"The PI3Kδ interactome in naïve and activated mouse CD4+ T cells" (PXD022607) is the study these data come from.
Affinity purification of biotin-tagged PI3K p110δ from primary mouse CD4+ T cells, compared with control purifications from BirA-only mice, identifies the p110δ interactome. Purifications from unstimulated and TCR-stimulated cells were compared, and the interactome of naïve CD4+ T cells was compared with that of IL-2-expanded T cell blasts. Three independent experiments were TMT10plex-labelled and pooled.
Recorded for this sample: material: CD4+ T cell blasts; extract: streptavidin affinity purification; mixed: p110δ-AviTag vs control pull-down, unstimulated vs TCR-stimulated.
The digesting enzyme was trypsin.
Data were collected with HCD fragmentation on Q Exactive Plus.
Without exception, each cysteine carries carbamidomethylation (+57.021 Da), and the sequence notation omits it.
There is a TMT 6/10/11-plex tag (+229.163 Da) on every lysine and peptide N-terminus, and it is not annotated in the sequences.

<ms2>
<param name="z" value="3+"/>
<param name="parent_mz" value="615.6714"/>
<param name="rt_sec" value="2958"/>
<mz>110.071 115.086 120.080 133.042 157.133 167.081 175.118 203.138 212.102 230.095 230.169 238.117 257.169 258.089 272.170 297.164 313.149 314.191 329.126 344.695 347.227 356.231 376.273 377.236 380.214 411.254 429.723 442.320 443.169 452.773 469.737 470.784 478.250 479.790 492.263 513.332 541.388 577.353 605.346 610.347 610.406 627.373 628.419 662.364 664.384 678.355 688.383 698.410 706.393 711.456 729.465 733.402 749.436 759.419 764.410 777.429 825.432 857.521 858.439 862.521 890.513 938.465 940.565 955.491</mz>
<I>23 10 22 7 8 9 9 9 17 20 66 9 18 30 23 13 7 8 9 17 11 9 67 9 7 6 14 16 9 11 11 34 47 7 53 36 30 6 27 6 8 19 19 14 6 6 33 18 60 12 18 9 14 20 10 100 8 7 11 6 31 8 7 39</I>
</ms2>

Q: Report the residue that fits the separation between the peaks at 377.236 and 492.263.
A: With a residue mass of 115.027, aspartate (D) matches the gap of 115.027.

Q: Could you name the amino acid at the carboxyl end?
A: K (lysine).

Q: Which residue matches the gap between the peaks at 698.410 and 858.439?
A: Peak-to-peak difference 160.029; matches cysteine (C) with carbamidomethylation, residue mass 160.031.

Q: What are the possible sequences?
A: FDLTAIPCANHK, 0.99

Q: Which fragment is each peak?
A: immonium H 110.07 | immonium F 120.08 | immonium C(cam) 133.04 | int(PC-CO) 230.10 | whole tag 230.17 | y(2)++ 257.17 | int(PC) 258.09 | y(3)++ 314.19 | int(PCA) 329.13 | y(1) 376.27 | b(1) 377.24 | y(5)++ 429.72 | int(PCAN) 443.17 | y(6)-NH3++ 469.74 | y(6)++ 478.25 | b(2) 492.26 | y(2) 513.33 | a(3) 577.35 | b(3) 605.35 | y(3)-NH3 610.35 | y(3) 627.37 | b(4)-H2O 688.38 | y(4) 698.41 | b(4) 706.39 | a(5) 749.44 | b(5)-H2O 759.42 | b(5) 777.43 | y(5) 858.44 | a(6) 862.52 | b(6) 890.51 | y(6)-NH3 938.47 | y(6) 955.49

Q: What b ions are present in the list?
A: b1, b2, b3, b4, b5 and b6.

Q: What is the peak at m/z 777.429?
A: At m/z 777.429: b(5), corresponding to the first 5 residues (FDLTA), charge 1+.

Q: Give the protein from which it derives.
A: Acetyl-CoA carboxylase 1 (Acaca, Q5SWU9), residues 1388 to 1399.

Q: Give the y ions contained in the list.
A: y1, y2, y3, y4, y5 and y6.